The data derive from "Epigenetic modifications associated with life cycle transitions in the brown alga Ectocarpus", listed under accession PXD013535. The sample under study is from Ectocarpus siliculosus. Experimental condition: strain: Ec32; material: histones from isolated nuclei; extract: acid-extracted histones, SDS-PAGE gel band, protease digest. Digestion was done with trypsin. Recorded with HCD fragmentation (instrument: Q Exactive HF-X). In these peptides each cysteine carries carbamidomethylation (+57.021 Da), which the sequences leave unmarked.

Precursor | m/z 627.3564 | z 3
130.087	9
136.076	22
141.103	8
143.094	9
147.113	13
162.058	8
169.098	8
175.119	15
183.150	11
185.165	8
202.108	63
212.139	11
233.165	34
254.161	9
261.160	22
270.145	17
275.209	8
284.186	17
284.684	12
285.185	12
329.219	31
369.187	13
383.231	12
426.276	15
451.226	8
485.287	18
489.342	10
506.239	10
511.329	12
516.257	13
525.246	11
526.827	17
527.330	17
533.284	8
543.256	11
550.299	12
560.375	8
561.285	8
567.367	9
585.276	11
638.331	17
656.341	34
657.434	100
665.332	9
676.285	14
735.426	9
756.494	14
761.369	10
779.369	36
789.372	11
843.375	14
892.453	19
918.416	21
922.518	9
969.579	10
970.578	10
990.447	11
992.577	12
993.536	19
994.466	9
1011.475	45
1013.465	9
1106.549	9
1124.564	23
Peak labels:
147.113  y1+
275.209  y2+
489.342  y4+
560.375  y5+
657.434  y6+
329.219  y6++
756.494  y7+
543.256  b4+
656.341  b5+
1011.475  b8+
506.239  b8++
1124.564  b9+
130.087  y1-NH3+
525.246  b4-H2O+
638.331  b5-H2O+
1106.549  b9-H2O+
270.145  internal-PAT
383.231  internal-PATL
136.076  Imm-Y
Proposed sequence: EYLHLPEEIVPATLKK
Confidence: firm
Elemental formula: C88H142N20O25; Theoretical neutral mass: 1879.0455 Da; Error: +1.0 ppm; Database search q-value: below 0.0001; Protein's organism: Ectocarpus siliculosus; Order taken from the database: E1-H4, P6-E8, T13-L14